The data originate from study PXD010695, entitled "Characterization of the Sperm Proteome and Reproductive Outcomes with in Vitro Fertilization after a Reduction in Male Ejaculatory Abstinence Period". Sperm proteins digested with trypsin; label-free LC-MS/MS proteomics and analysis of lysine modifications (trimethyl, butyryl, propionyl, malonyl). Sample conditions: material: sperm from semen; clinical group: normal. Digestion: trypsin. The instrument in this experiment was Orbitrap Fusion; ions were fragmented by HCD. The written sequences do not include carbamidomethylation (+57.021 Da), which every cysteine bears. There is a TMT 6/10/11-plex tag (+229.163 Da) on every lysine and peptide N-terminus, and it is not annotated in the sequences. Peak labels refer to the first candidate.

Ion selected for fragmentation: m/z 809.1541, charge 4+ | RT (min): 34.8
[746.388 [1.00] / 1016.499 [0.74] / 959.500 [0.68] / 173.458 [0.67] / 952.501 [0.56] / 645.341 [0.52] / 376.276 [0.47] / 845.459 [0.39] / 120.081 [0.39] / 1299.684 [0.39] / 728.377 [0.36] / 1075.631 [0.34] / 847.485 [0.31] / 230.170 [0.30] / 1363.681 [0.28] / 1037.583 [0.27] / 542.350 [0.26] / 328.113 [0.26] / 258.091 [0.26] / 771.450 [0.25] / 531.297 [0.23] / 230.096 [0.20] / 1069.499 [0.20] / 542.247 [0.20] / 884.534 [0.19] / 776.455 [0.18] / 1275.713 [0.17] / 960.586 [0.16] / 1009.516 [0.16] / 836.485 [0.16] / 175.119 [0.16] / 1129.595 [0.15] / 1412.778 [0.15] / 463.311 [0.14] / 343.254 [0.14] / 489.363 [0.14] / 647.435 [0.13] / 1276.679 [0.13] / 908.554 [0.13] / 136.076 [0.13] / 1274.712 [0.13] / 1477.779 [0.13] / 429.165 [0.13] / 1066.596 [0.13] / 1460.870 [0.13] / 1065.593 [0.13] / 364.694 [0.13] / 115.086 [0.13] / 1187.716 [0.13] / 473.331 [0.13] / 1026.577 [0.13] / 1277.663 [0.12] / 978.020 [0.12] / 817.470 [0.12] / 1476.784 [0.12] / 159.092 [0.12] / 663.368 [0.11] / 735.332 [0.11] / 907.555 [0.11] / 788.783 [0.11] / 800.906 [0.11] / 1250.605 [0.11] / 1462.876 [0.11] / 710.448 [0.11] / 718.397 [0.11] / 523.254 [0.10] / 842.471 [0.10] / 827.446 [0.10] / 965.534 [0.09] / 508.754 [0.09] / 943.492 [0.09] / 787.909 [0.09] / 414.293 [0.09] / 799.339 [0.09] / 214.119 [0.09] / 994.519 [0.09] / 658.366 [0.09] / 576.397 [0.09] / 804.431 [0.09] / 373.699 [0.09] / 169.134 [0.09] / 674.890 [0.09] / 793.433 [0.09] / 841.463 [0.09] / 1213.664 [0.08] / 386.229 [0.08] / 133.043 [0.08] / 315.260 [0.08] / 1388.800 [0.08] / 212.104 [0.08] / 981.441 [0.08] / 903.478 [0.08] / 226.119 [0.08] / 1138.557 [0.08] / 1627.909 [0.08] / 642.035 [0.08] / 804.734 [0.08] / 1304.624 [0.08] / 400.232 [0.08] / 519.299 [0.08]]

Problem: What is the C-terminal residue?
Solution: That is arginine (R).

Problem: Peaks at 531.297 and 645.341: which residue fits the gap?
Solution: The observed gap, 114.044, agrees with the residue mass of asparagine (N), 114.043.

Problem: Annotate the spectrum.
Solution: 746.388 -> b5, 1016.499 -> y8, 959.500 -> b7, 952.501 -> y8-CH4SO, 645.341 -> b4, 845.459 -> b6, 120.081 -> immonium F, 1299.684 -> y11-CH4SO, 728.377 -> b5-H2O, 230.170 -> tag ion, 1363.681 -> y11, 328.113 -> int(PDD), 531.297 -> b3, 542.247 -> int(PDDTL), 1009.516 -> y17^2, 175.119 -> y1, 1129.595 -> y9, 1412.778 -> y12-CH4SO, 1477.779 -> y12+i, 429.165 -> int(PDDT), 1066.596 -> y9-CH4SO+i, 1065.593 -> y9-CH4SO, 1476.784 -> y12, 735.332 -> y5, 718.397 -> a5, 827.446 -> b6-H2O, 508.754 -> y8^2, 133.043 -> immonium C(cam), 903.478 -> y15^2, 226.119 -> y3^2

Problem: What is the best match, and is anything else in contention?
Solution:
* ATENTVNPCPDDTLISFLPLAHM[Oxidation]FER [0.99]

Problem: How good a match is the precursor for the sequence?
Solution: Taking 809.1507 as the calculated m/z, the error equals +4.2 ppm.

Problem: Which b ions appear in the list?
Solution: b3, b4, b5, b6 and b7.

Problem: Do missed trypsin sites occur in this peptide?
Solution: None present.

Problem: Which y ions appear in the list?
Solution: y1, y3, y5, y8, y9, y11, y12, y15 and y17.